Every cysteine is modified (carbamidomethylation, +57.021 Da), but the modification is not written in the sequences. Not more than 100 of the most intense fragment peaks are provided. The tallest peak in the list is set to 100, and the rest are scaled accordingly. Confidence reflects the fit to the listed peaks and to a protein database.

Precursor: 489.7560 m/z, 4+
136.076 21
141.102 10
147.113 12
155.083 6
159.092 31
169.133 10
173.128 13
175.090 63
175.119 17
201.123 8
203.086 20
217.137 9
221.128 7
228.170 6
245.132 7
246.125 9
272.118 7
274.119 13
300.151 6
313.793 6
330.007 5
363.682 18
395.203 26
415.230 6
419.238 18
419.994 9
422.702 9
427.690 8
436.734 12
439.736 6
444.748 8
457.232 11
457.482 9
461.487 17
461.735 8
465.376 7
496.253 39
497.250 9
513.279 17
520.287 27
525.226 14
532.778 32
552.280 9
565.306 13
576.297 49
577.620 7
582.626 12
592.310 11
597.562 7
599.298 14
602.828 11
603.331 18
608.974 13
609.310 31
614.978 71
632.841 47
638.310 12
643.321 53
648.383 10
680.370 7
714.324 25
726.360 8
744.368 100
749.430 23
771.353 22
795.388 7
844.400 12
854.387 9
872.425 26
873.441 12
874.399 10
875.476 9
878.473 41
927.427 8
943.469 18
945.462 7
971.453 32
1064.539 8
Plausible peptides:
  IPVRMDDGTVKTFTGYR: 99%
Formula: C86H138N24O26S
Precursor error: +0.7 ppm
Share of listed intensity explained: 34%
Bond coverage: 9 of 16
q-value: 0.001
Organism: Staphylococcus aureus
Measured neutral mass: 1954.995 Da
Order not fixed by the main ion series: V3-D7, G8-V10, G15-Y16
Annotated peaks: 136.076 -> imm Y; 175.119 -> y1; 363.682 -> y6-H2O++; 395.203 -> y3; 436.734 -> y7++; 461.487 -> y16++++; 461.735 -> y16++++ isotope; 496.253 -> y4; 565.306 -> y10++; 582.626 -> y15+++; 599.298 -> internal PVRMD; 614.978 -> y16+++; 643.321 -> y5; 714.324 -> internal PVRMDD; 726.360 -> y6-H2O; 744.368 -> y6; 873.441 -> y15++

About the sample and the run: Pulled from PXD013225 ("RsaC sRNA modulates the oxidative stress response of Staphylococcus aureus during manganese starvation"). The sample under study is from Staphylococcus aureus. The digest was prepared with trypsin.